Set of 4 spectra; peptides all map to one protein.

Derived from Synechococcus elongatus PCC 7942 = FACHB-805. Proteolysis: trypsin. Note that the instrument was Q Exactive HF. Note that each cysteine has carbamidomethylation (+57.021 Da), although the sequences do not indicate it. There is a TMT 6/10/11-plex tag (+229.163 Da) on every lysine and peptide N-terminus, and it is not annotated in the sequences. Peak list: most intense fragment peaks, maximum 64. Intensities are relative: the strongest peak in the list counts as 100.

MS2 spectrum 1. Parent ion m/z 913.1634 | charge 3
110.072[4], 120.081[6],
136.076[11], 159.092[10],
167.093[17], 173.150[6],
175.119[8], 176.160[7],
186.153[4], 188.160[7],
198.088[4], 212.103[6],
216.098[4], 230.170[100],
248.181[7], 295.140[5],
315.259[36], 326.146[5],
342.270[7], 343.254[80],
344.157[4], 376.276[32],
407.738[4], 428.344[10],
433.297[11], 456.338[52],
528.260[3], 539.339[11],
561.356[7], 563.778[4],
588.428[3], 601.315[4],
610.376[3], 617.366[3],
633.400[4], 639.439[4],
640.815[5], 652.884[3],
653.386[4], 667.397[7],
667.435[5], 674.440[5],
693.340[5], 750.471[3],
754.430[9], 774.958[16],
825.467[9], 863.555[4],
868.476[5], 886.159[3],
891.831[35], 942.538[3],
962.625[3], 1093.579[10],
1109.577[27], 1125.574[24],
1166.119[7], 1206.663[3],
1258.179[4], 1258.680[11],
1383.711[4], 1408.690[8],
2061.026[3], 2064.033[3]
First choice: IIPNM(ox)LVFRPADGNEASGAYK (very high, 99%)
Explained peaks: Imm-F (120.081) | Imm-Y (136.076) | internal ASG-H2O (198.088) | internal PN (212.103) | internal ASG (216.098) | cleaved tag (230.170) | a1 (315.259) | b1 (343.254) | y1 (376.276) | a2 (428.344) | b2 (456.338) | y2 (539.339) | y3 (610.376) | a4 (639.439) | y4 (667.397) | b4 (667.435) | b5-CH4SO (750.471) | y5 (754.430) | y6 (825.467) | b6-CH4SO (863.555) | precursor-CH4SO+++ (891.831) | b7-CH4SO (962.625) | y9 (1125.574) | y12 (1408.690)

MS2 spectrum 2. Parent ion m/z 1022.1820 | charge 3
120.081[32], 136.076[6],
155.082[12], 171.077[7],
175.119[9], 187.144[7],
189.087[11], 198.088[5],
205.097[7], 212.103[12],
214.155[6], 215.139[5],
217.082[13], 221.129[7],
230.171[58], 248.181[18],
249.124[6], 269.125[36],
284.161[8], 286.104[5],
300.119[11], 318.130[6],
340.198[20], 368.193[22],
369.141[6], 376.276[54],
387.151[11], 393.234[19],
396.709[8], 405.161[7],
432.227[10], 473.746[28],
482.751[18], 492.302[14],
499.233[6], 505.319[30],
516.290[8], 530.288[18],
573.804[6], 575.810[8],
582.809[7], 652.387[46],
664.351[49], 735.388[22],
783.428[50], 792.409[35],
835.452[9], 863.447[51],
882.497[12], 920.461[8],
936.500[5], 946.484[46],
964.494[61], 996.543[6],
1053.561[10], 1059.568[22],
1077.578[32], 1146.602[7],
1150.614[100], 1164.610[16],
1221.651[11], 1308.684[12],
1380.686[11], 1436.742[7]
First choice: YVGDAGATISTDTFGASAPGNVMFEK (very high, 99%)
Explained peaks: Imm-F (120.081) | Imm-Y (136.076) | internal PG (155.082) | internal ST-H2O (171.077) | internal TI-CO (187.144) | internal ST (189.087) | internal FG (205.097) | internal TI (215.139) | internal TD (217.082) | internal TF-CO (221.129) | cleaved tag (230.171) | internal TF (249.124) | internal PGN (269.125) | internal TDT-H2O (300.119) | internal TDT (318.130) | internal PGNV (368.193) | y1 (376.276) | b1 (393.234) | internal STDT (405.161) | b2 (492.302) | internal PGNVM (499.233) | y2 (505.319) | y8++ (575.810) | y3 (652.387) | b4 (664.351) | b5 (735.388) | y4 (783.428) | b6 (792.409) | a7 (835.452) | b7 (863.447) | y5 (882.497) | a8 (936.500) | b8-H2O (946.484) | b8 (964.494) | y6 (996.543) | y7 (1053.561) | b9-H2O (1059.568) | b9 (1077.578) | b10-H2O (1146.602) | y8 (1150.614) | b10 (1164.610) | y9 (1221.651) | y10 (1308.684) | b12 (1380.686) | y12 (1436.742)

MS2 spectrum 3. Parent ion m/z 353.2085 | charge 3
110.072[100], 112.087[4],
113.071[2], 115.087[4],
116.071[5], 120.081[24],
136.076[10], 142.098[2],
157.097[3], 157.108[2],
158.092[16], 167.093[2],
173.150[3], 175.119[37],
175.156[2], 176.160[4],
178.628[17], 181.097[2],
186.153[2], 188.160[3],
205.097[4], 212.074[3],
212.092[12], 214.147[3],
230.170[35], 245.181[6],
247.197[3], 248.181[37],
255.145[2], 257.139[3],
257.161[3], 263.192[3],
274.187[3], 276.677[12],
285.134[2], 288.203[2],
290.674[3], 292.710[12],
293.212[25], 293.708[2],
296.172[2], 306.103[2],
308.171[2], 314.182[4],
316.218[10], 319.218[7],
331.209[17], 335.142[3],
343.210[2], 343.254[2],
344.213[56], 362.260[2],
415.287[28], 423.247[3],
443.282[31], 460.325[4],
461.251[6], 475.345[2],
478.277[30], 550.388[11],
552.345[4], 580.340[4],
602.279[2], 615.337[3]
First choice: NVHFGVR (very high, 99%)
Explained peaks: Imm-H (110.072) | Imm-R-NH3 (112.087) | Imm-F (120.081) | internal GV (157.097) | y1-H2O (157.108) | y1-NH3 (158.092) | y1 (175.119) | internal FG (205.097) | cleaved tag (230.170) | internal HF-CO (257.139) | y2-NH3 (257.161) | y2 (274.187) | internal HF (285.134) | b3++ (290.674) | y5++ (308.171) | y3-NH3 (314.182) | a1 (316.218) | y3 (331.209) | b1 (344.213) | a2 (415.287) | b2 (443.282) | y4-NH3 (461.251) | y4 (478.277) | a3 (552.345) | b3 (580.340) | y5 (615.337)

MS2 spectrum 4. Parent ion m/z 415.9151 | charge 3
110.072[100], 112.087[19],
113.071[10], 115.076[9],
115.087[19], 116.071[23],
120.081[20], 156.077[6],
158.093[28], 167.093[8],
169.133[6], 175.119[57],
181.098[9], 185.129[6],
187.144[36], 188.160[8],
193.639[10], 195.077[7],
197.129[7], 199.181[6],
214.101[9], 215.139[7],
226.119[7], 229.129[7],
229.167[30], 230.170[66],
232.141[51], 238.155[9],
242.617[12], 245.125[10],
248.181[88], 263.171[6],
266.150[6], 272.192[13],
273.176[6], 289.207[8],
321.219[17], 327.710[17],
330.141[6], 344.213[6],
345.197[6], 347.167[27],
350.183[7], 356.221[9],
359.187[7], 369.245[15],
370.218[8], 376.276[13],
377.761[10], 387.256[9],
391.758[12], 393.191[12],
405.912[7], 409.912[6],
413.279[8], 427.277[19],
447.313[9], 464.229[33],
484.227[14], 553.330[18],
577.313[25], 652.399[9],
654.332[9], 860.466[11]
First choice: RPSVLAMSR (very high, 99%)
Explained peaks: Imm-R-NH3 (112.087) | y1-NH3 (158.093) | y1 (175.119) | b1++ (193.639) | cleaved tag (230.170) | y2-NH3 (245.125) | b5++ (391.758) | y3 (393.191) | precursor-H2O+++ (409.912) | b6++ (427.277) | y4 (464.229) | b3-NH3 (553.330) | y5 (577.313) | b4-NH3 (652.399) | y8 (860.466)

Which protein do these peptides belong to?
Transketolase (Synpcc7942_0538, Q31QU9).

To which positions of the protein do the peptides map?
NVHFGVR (409-415), IIPNMLVFRPADGNEASGAYK (490-510), RPSVLAMSR (518-526), YVGDAGATISTDTFGASAPGNVMFEK (626-651).

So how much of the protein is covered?
63 of the 668 residues, or 9%.